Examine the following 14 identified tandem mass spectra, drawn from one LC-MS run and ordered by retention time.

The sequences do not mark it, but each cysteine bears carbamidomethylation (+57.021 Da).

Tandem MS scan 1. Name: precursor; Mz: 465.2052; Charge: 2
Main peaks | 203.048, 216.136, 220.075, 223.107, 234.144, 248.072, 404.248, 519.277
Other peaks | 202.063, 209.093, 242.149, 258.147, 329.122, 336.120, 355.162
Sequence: CSYDGLSK
Reliability: high
PTMs: only the fixed ones
Elemental formula: C38H60N10O15S
Calculated monoisotopic mass: 928.3960 Da
Bond coverage: 4 of 7
Protein match: Albumin (LOC106041911, A0A8B9EC57)
Stretches of unproven order: C1-S2, G5-L6, S7-K8
Matched peaks: 234.144 (y2) | 404.248 (y4) | 519.277 (y5) | 248.072 (b2) | 216.136 (y2-H2O) | 220.075 (a2) | 258.147 (internal GLS) | 336.120 (internal YDG)

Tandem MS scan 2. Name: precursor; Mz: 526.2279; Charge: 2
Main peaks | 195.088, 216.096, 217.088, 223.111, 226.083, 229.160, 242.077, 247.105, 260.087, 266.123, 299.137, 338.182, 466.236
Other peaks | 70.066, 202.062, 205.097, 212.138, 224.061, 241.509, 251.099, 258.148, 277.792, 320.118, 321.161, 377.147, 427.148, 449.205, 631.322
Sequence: GDSYYQYR
Reliability: fairly high
PTMs: none
Elemental formula: C47H62N12O16
Calculated monoisotopic mass: 1050.4407 Da
Bond coverage: 3 of 7
Protein match: Hemopexin (HPX, A0A8B9EGH7)
Stretches of unproven order: G1-S3, Y7-R8
Matched peaks: 338.182 (y2) | 466.236 (y3) | 260.087 (b3) | 321.161 (y2-NH3) | 242.077 (b3-H2O)

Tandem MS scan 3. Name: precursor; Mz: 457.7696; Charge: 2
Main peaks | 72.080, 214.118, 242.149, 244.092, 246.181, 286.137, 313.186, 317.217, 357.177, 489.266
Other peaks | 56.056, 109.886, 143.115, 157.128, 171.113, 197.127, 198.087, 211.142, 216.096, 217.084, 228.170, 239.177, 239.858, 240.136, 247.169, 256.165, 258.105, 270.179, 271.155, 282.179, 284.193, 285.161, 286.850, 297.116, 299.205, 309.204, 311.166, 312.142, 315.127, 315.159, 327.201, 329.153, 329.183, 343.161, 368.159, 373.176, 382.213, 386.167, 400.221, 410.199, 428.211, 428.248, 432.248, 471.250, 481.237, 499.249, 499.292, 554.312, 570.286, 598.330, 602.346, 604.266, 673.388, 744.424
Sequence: VAAALGDAVK
Reliability: high
PTMs: none
Elemental formula: C40H71N11O13
Calculated monoisotopic mass: 913.5233 Da
Bond coverage: 7 of 9
Protein match: Hemoglobin subunit alpha (HBZ, A0A2I2UT27)
Stretches of unproven order: V1-A2, V9-K10
Matched peaks: 246.181 (y2) | 317.217 (y3) | 432.248 (y4) | 489.266 (y5) | 602.346 (y6) | 673.388 (y7) | 744.424 (y8) | 171.113 (b2) | 242.149 (b3) | 313.186 (b4) | 598.330 (b7) | 228.170 (y2-H2O) | 471.250 (y5-H2O) | 143.115 (a2) | 214.118 (internal AAA) | 244.092 (internal GDA) | 256.165 (internal AAL) | 286.137 (internal LGD) | 327.201 (internal AAAL) | 343.161 (internal GDAV) | 357.177 (internal ALGD) | 72.080 (immonium V)

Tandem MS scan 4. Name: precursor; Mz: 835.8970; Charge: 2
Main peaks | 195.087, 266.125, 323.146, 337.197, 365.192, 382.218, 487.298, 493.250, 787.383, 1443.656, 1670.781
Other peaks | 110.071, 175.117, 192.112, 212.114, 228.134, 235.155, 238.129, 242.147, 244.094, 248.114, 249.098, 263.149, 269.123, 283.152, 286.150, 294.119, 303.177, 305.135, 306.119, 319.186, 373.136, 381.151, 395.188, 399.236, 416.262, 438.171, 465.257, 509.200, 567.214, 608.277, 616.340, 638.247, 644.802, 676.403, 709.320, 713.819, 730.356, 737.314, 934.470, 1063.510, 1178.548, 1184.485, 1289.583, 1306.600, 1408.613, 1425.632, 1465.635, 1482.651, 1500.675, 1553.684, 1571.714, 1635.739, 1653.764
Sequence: VAGHQDEFGNEALQR
Reliability: high
PTMs: none
Elemental formula: C70H107N23O25
Calculated monoisotopic mass: 1669.7808 Da
Bond coverage: 12 of 14
Protein match: Hemoglobin subunit alpha-D (HBA1, A0A1V0ENL2)
Stretches of unproven order: F8-N10
Matched peaks: 175.117 (y1) | 303.177 (y2) | 416.262 (y3) | 487.298 (y4) | 616.340 (y5) | 934.470 (y8) | 1063.510 (y9) | 1178.548 (y10) | 1306.600 (y11) | 1443.656 (y12) | 1500.675 (y13) | 1571.714 (y14) | 228.134 (b3) | 365.192 (b4) | 493.250 (b5) | 608.277 (b6) | 737.314 (b7) | 1184.485 (b11) | 286.150 (y2-NH3) | 399.236 (y3-NH3) | 1289.583 (y11-NH3) | 644.802 (y11-H2O²⁺) | 1425.632 (y12-H2O) | 713.819 (y12-NH3²⁺) | 1482.651 (y13-H2O) | 337.197 (a4) | 465.257 (a5) | 709.320 (a7) | 1670.781 (p) | 266.125 (internal AGH) | 323.146 (internal GHQ) | 373.136 (internal QDE) | 381.151 (internal HQD) | 438.171 (internal GHQD) | 110.071 (immonium H)

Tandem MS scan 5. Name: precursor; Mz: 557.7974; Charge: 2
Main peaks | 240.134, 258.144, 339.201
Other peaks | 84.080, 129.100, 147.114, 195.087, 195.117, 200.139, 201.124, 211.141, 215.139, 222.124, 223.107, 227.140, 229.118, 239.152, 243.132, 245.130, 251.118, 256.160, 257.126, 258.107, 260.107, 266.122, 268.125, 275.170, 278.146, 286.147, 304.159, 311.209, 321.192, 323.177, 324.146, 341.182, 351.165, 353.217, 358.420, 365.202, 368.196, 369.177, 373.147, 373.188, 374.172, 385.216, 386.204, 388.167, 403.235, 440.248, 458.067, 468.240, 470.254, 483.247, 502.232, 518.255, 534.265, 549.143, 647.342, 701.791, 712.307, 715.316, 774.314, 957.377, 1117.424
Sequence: [Gln->pyro-Glu]-QKVELMQQK
Reliability: high
PTMs: cyclisation to pyroglutamate on the N-terminus
Elemental formula: C48H83N13O15S
Calculated monoisotopic mass: 1113.5852 Da
Bond coverage: 7 of 8
Stretches of unproven order: Q1-K2
Matched peaks: 147.114 (y1) | 275.170 (y2) | 403.235 (y3) | 534.265 (y4) | 647.342 (y5) | 240.134 (b2) | 339.201 (b3) | 468.240 (b4) | 129.100 (y1-H2O) | 258.144 (y2-NH3) | 385.216 (y3-H2O) | 386.204 (y3-NH3) | 222.124 (b2-H2O) | 223.107 (b2-NH3) | 321.192 (b3-H2O) | 311.209 (a3) | 440.248 (a4) | 201.124 (internal VE-CO) | 215.139 (internal EL-CO) | 229.118 (internal VE) | 243.132 (internal EL) | 245.130 (internal LM) | 260.107 (internal MQ) | 373.188 (internal LMQ) | 374.172 (internal ELM) | 502.232 (internal ELMQ) | 84.080 (immonium K-NH3)

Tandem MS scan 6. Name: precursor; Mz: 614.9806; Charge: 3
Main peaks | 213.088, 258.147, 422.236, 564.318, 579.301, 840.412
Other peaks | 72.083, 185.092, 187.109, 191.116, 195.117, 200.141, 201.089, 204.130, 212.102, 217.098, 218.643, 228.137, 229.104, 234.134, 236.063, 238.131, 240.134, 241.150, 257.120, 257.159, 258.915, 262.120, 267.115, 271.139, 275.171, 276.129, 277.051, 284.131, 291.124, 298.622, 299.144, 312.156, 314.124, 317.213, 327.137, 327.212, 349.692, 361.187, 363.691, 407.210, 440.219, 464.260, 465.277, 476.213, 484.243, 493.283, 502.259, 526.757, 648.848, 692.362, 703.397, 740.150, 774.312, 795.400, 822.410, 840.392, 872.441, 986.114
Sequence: RLGHDFNPDVQAAFQK
Reliability: high
PTMs: none
Elemental formula: C82H123N25O24
Calculated monoisotopic mass: 1841.9173 Da
Bond coverage: 10 of 15
Stretches of unproven order: R1-G3, H4-D5, P8-D9, Q15-K16
Matched peaks: 275.171 (y2) | 422.236 (y3) | 493.283 (y4) | 564.318 (y5) | 692.362 (y6) | 502.259 (y9²⁺) | 327.212 (b3) | 579.301 (b5) | 363.691 (b6²⁺) | 840.412 (b7) | 526.757 (b9²⁺) | 257.159 (y2-H2O) | 258.147 (y2-NH3) | 822.410 (b7-H2O) | 840.392 (b15-NH3²⁺) | 185.092 (internal PD-CO) | 212.102 (internal NP) | 213.088 (internal PD) | 262.120 (internal FN) | 271.139 (internal QAA) | 312.156 (internal PDV) | 72.083 (immonium V)

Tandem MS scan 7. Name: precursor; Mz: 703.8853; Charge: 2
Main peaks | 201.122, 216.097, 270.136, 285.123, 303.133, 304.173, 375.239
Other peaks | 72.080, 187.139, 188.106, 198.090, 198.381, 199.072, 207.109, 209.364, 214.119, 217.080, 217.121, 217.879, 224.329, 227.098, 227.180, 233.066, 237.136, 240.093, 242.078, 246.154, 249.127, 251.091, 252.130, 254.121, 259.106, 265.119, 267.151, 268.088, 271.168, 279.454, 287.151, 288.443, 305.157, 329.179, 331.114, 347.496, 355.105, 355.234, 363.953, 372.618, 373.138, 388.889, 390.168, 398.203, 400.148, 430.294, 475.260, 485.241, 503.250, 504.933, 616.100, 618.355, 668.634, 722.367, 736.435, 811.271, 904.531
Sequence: LSSQSPATFITVR
Reliability: fairly high
PTMs: none
Elemental formula: C62H103N17O20
Calculated monoisotopic mass: 1405.7565 Da
Bond coverage: 4 of 12
Protein match: C-type lectin domain-containing protein (A2M, A0A8B9DKX2)
Stretches of unproven order: L1-S2, S3-S5, P6-A7, T8-I10, T11-R13
Matched peaks: 375.239 (y3) | 736.435 (y6) | 904.531 (y8) | 201.122 (b2) | 503.250 (b5) | 618.355 (y5-NH3) | 398.203 (b4-H2O) | 485.241 (b5-H2O) | 285.123 (internal SSQ-H2O) | 303.133 (internal SSQ) | 390.168 (internal SSQS) | 72.080 (immonium V)

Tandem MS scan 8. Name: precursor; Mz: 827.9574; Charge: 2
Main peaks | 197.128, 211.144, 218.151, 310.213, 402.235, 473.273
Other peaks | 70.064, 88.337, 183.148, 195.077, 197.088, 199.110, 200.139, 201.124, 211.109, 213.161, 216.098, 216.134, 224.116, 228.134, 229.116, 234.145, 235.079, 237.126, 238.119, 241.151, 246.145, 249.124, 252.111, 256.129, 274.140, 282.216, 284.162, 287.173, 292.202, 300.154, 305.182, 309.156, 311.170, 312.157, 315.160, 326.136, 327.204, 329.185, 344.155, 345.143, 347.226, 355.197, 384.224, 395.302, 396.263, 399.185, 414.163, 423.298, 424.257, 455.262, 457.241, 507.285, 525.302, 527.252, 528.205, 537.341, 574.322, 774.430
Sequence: IPVLNTQDSLTAPSAK
Reliability: high
PTMs: none
Elemental formula: C72H123N19O25
Calculated monoisotopic mass: 1653.8938 Da
Bond coverage: 10 of 15
Protein match: Histidine-rich glycoprotein (A0A8B9D1P6)
Stretches of unproven order: I1-P2, T6-D8, S9-L10, A15-K16
Matched peaks: 218.151 (y2) | 305.182 (y3) | 402.235 (y4) | 473.273 (y5) | 574.322 (y6) | 774.430 (y8) | 211.144 (b2) | 310.213 (b3) | 423.298 (b4) | 537.341 (b5) | 200.139 (y2-H2O) | 201.124 (y2-NH3) | 287.173 (y3-H2O) | 384.224 (y4-H2O) | 455.262 (y5-H2O) | 292.202 (b3-H2O) | 183.148 (a2) | 282.216 (a3) | 395.302 (a4) | 197.128 (internal PV) | 213.161 (internal VL) | 216.098 (internal NT) | 228.134 (internal LN) | 238.119 (internal APS-H2O) | 256.129 (internal APS) | 311.170 (internal LNT-H2O) | 327.204 (internal VLN) | 329.185 (internal LNT) | 344.155 (internal NTQ) | 345.143 (internal TQD) | 424.257 (internal PVLN) | 457.241 (internal LNTQ) | 525.302 (internal PVLNT) | 70.064 (immonium P)

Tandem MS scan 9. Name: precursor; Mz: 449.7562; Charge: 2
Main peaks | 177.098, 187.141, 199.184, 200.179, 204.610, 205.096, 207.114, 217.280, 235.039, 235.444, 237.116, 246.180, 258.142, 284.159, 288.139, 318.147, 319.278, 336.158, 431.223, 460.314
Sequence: GFFSTLVK
Reliability: fairly high
PTMs: none
Elemental formula: C44H67N9O11
Calculated monoisotopic mass: 897.4960 Da
Bond coverage: 3 of 7
Protein match: Beta-2-glycoprotein 1 (APOH, A0A8B9D4V1)
Stretches of unproven order: G1-F2, F3-S4, T5-L6, V7-K8
Matched peaks: 246.180 (y2) | 460.314 (y4) | 205.096 (b2)

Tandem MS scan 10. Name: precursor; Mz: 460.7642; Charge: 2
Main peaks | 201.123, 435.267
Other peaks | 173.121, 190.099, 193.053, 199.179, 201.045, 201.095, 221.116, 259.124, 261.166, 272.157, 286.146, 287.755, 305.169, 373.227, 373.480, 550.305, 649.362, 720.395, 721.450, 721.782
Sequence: SIAVDLFR
Reliability: fairly high
PTMs: none
Elemental formula: C42H69N11O12
Calculated monoisotopic mass: 919.5127 Da
Bond coverage: 4 of 7
Protein match: Hemopexin (HPX, A0A8B9EGH7)
Stretches of unproven order: S1-I2, L6-R8
Matched peaks: 435.267 (y3) | 550.305 (y4) | 649.362 (y5) | 720.395 (y6) | 201.123 (b2) | 272.157 (b3)

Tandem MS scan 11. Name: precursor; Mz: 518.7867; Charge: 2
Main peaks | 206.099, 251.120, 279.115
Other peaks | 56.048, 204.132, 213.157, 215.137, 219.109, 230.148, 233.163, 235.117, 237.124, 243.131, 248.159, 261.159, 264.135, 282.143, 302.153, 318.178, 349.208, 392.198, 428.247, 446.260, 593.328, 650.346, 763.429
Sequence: VLSSFGEAVK
Reliability: fairly high
PTMs: none
Elemental formula: C47H77N11O15
Calculated monoisotopic mass: 1035.5601 Da
Bond coverage: 3 of 9
Stretches of unproven order: V1-L2, F5-G6, E7-K10
Matched peaks: 446.260 (y4) | 650.346 (y6) | 213.157 (b2) | 428.247 (y4-H2O)

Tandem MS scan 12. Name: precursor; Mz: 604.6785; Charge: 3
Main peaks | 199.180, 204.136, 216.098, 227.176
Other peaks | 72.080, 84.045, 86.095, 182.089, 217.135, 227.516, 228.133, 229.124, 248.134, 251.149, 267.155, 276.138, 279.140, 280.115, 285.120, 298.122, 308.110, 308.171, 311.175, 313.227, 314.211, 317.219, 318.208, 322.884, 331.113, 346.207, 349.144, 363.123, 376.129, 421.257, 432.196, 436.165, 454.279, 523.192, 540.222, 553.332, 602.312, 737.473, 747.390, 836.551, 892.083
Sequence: LLSQCFQVVLAVHLGK
Reliability: fairly high
PTMs: only the fixed ones
Elemental formula: C83H138N22O21S
Calculated monoisotopic mass: 1811.0128 Da
Bond coverage: 8 of 15
Stretches of unproven order: Q4-C5, F6-V8, L10-V12, G15-K16
Matched peaks: 204.136 (y2) | 317.219 (y3) | 454.279 (y4) | 737.473 (y7) | 836.551 (y8) | 227.176 (b2) | 314.211 (b3) | 602.312 (b5) | 199.180 (a2) | 216.098 (internal SQ) | 276.138 (internal FQ) | 280.115 (internal CF-CO) | 308.110 (internal CF) | 376.129 (internal SQC) | 421.257 (internal LAVH) | 436.165 (internal QCF) | 72.080 (immonium V) | 84.045 (immonium Q-NH3) | 86.095 (immonium L/I)

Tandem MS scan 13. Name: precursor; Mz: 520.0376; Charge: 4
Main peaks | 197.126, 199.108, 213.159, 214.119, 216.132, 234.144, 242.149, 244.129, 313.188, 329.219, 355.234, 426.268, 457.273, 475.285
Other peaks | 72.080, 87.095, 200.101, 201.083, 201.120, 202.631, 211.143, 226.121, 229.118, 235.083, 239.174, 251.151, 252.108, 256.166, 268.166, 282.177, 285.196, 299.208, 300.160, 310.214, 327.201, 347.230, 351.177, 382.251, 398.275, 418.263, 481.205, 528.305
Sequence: VAAALVEAVNHIDDIAGALSK
Reliability: fairly high
PTMs: none
Elemental formula: C91H153N25O30
Calculated monoisotopic mass: 2076.1215 Da
Bond coverage: 7 of 20
Stretches of unproven order: V1-A3, V6-A16, S20-K21
Matched peaks: 234.144 (y2) | 347.230 (y3) | 418.263 (y4) | 475.285 (y5) | 242.149 (b3) | 313.188 (b4) | 426.268 (b5) | 216.132 (y2-H2O) | 329.219 (y3-H2O) | 201.120 (y4-NH3²⁺) | 457.273 (y5-H2O) | 528.305 (y6-H2O) | 398.275 (a5) | 200.101 (internal AGA) | 213.159 (internal LV) | 214.119 (internal VN) | 229.118 (internal VE) | 251.151 (internal HI) | 252.108 (internal NH) | 256.166 (internal AAL) | 327.201 (internal AAAL) | 351.177 (internal VNH) | 355.234 (internal AALV) | 481.205 (internal HIDD) | 72.080 (immonium V)

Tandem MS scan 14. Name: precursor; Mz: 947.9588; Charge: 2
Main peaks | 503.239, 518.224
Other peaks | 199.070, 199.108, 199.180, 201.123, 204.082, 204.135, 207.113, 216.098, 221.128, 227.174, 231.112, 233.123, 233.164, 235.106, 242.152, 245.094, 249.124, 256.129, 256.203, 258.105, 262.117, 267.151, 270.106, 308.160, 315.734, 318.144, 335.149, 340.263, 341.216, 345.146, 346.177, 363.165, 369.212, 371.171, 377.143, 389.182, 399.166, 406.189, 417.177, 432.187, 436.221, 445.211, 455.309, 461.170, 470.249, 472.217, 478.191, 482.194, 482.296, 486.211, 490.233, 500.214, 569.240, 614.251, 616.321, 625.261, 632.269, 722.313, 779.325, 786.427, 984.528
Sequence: QASFTNFDPTGLLPACR
Reliability: fairly high
PTMs: only the fixed ones
Elemental formula: C83H127N23O26S
Calculated monoisotopic mass: 1893.9043 Da
Bond coverage: 6 of 16
Stretches of unproven order: Q1-D8, P9-T10, G11-L12, C16-R17
Matched peaks: 335.149 (y2) | 406.189 (y3) | 503.239 (y4) | 616.321 (y5) | 786.427 (y7) | 984.528 (y9) | 486.211 (y4-NH3) | 270.106 (b3-NH3) | 417.177 (b4-NH3) | 518.224 (b5-NH3) | 632.269 (b6-NH3) | 199.108 (internal PT) | 199.180 (internal LL-CO) | 207.113 (internal SF-CO) | 216.098 (internal TN) | 221.128 (internal FT-CO) | 227.174 (internal LL) | 231.112 (internal FT-H2O) | 235.106 (internal SF) | 249.124 (internal FT) | 256.129 (internal PTG) | 262.117 (internal NF) | 363.165 (internal FTN) | 369.212 (internal PTGL) | 377.143 (internal NFD) | 478.191 (internal TNFD) | 482.296 (internal PTGLL)

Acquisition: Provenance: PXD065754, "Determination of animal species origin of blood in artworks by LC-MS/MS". Sample conditions: extract: tryptic peptide digest. Digestion protease: trypsin. Run on timsTOF HT.